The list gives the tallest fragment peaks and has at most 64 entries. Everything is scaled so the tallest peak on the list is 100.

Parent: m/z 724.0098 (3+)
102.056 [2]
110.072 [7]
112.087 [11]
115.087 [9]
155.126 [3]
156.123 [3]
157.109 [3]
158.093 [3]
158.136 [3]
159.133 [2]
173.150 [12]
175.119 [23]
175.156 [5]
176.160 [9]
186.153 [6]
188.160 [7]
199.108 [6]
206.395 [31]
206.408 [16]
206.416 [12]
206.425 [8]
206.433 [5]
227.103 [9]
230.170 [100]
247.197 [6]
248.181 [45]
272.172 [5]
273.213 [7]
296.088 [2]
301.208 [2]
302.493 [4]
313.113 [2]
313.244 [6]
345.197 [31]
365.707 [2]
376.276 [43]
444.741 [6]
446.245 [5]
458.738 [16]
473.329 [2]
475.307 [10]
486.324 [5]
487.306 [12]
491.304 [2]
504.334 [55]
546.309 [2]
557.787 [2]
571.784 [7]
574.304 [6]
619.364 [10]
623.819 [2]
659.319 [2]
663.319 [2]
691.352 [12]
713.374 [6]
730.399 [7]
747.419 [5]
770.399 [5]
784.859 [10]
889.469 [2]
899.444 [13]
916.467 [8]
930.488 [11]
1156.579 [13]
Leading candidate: [TMT6plex]-DTQRGEPEGGS[Phospho]QDQK[TMT6plex] [0.99]
PTMs: a TMT 6/10/11-plex tag on the N-terminus, phosphorylation on S11 and a TMT 6/10/11-plex tag on K15
Explained intensity: 60%
From protein: Mediator of DNA damage checkpoint protein 1 (MDC1, Q14676)
Position in protein: 945-959
Taxon: Homo sapiens
Precursor neutral mass: 2169.008 Da
Marked peaks:
230.170,tag ion
504.334,y2
376.276,y1
345.197,b1
458.738,b6++
1156.579,y9-H3PO4
899.444,b6-NH3
691.352,precursor-H3PO4+++
487.306,y2-NH3
112.087,Imm-R-NH3
930.488,y7-H3PO4
784.859,b13-H3PO4++
619.364,y3
227.103,int EP
916.467,b6
571.784,b8++
730.399,b4
574.304,b3
199.108,int EP-CO
713.374,b4-NH3
446.245,b2
747.419,y4
770.399,b5-NH3
486.324,y2-H2O
365.707,b4++
546.309,a3
663.319,b11-H3PO4++
102.056,Imm-E

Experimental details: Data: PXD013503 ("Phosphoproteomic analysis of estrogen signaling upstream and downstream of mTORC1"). Derived from Homo sapiens. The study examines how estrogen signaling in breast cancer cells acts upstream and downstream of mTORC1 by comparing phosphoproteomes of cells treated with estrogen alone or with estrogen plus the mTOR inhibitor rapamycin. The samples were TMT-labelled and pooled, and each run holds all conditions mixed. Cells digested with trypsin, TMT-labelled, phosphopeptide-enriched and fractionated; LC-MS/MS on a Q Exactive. Conditions of this sample: strain: MCF-7; material: cells; mixed conditions: estrogen; estrogen plus rapamycin. The peptides were measured on Q Exactive.